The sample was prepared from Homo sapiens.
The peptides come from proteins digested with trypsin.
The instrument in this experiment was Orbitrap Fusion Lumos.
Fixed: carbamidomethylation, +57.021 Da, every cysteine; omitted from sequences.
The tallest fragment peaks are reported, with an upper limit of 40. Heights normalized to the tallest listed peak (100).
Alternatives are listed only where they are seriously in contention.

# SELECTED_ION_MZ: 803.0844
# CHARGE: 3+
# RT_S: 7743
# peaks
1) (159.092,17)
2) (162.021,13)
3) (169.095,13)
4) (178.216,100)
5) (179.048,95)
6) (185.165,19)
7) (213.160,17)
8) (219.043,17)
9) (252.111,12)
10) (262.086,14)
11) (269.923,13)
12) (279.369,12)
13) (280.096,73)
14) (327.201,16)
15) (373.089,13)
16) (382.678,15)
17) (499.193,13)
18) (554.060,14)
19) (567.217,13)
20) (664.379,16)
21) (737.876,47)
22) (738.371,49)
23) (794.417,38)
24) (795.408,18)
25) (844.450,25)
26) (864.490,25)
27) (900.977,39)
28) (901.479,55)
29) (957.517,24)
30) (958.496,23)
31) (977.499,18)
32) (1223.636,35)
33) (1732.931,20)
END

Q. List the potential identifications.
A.
* VLISNHVTPFDHNIVNLLTTC, probability 99%

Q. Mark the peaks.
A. y1+ = 179.048; y2+ = 280.096; b16++ isotope = 901.479; b13++ = 737.876; b16++ = 900.977; b14++ = 794.417; b11+ = 1223.636; b8+ = 864.490; b17++ = 957.517; a2+ = 185.165; b2+ = 213.160; b6+ = 664.379; NIV internal = 327.201; y2-H2O+ = 262.086; NH internal = 252.111

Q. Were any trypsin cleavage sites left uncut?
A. It has none.